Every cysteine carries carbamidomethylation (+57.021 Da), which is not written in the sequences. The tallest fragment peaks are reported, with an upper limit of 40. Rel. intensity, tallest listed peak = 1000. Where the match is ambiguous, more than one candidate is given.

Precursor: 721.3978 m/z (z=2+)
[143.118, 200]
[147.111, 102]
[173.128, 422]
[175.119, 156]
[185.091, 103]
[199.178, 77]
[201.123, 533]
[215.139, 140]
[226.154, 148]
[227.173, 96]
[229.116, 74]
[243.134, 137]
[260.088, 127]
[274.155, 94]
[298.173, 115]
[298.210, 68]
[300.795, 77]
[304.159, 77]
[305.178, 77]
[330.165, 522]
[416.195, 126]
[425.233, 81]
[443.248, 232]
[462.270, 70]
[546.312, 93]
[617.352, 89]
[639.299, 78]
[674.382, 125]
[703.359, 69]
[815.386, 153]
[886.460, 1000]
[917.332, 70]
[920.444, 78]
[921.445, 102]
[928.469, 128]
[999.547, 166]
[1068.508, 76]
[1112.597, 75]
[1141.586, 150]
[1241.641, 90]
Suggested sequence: TVELLPDGAANLTK (99%)
Molecular formula: C63H108N16O22 | Explained intensity: 58% | Backbone bonds with an ion: 6 of 13 | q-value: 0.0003 | From protein: Coiled-coil domain-containing protein 22 (Ccdc22, P86182) | Residues: 389-402 | Residues the ladder does not order: T1-V2, P6-D7, G8-T13
Interpreted peaks:
y1	147.111
a2	173.128
int. LL-CO	199.178
b2	201.123
int. LT	215.139
int. LL	227.173
int. VE	229.116
int. EL	243.134
b3	330.165
b4-H2O	425.233
b4	443.248
y7	674.382
y9	886.460
y10	999.547

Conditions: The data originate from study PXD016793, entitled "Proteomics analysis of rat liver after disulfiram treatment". Sampled organism(s): Rattus norvegicus. Conditions of this sample: strain: Sprague-Dawley; material: liver; treatment: disulfiram; dose: 100 mg/kg body weight; medium: standard diet; time: 12 weeks. Digestion: trypsin. Fragmentation by HCD; spectra measured on Q Exactive.